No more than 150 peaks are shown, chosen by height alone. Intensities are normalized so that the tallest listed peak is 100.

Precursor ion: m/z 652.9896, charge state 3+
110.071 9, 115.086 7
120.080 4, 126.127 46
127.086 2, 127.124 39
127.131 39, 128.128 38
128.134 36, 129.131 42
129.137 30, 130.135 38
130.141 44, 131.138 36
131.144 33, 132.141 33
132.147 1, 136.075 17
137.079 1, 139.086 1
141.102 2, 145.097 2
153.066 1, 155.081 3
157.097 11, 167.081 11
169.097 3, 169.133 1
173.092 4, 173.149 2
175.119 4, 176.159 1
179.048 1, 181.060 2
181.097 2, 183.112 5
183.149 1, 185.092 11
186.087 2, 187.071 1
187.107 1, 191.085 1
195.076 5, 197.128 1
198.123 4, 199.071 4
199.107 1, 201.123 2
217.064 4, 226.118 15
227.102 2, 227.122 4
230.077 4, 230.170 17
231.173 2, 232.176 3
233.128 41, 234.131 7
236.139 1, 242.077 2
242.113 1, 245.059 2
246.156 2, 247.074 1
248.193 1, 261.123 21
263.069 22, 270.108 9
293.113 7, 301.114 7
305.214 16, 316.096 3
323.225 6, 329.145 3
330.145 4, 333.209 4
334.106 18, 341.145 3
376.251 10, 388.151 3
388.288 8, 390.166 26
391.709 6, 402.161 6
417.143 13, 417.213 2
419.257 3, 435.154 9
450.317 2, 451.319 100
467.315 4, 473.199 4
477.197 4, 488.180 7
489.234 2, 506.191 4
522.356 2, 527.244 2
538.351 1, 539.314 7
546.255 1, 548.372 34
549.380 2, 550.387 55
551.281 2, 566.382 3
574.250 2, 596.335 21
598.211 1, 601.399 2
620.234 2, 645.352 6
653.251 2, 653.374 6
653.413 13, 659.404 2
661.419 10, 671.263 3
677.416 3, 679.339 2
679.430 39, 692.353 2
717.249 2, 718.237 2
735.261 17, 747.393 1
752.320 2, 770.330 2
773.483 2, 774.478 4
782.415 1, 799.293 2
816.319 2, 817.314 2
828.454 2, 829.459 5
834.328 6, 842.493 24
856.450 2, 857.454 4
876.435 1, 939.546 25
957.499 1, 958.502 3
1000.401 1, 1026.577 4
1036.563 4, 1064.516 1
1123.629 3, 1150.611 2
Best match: M[Oxidation]DATANDVPSPYEVK[TMTpro]
Confidence in the match: almost certain, 99%
Mods: oxidation on M1 and a TMTpro tag on K15
Precursor mass error: -0.1 ppm
Bonds covered: 13 of 14
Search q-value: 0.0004
Protein: Protein disulfide-isomerase A3 (Pdia3, P27773)
Location: 434-448
Observed mass: 1955.947 Da
Order not shown by the fragments: M1-D2
Annotation:
mz,ion
126.127,tag reporter
127.124,tag reporter
127.131,tag reporter
128.128,tag reporter
128.134,tag reporter
129.131,tag reporter
129.137,tag reporter
130.135,tag reporter
130.141,tag reporter
131.138,tag reporter
131.144,tag reporter
132.141,tag reporter
132.147,tag reporter
136.075,immonium Y
137.079,immonium Y isotope
145.097,int(AT-CO)
155.081,int(AT-H2O)
157.097,int(PS-CO)
167.081,int(PS-H2O)
169.133,int(VP-CO)
173.092,int(AT)
185.092,int(PS)
186.087,int(AN)
187.071,int(DA)
197.128,int(VP)
199.071,b2-CH4SO+
230.077,int(ND)
233.128,int(PY-CO)
234.131,int(PY-CO) isotope
245.059,b2-H2O+
261.123,int(PY)
263.069,b2+
270.108,b3-CH4SO+
293.113,int(YE)
301.114,int(AND)
305.214,cleaved tag
316.096,b3-H2O+
329.145,int(NDV)
334.106,b3+
390.166,int(PYE)
402.161,int(TAND)
417.143,b4-H2O+
435.154,b4+
451.319,y1+
477.197,int(SPYE)
488.180,b5-H2O+
489.234,int(PYEV)
506.191,b5+
550.387,y2+
574.250,int(PSPYE)
620.234,b6+
661.419,y3-H2O+
671.263,b7-CH4SO+
679.430,y3+
717.249,b7-H2O+
718.237,b7-NH3+
735.261,b7+
770.330,b8-CH4SO+
816.319,b8-H2O+
834.328,b8+
842.493,y4+
939.546,y5+
1000.401,b10-H2O+
1026.577,y6+
1123.629,y7+

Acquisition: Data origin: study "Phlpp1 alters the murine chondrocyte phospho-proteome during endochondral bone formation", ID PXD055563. Organism of origin: Mus musculus. Conditions of this sample: material: chondrocytes; extract: total protein (unenriched); fraction: 10. The enzyme used for digestion was trypsin. The peptides were measured on Orbitrap Fusion Lumos.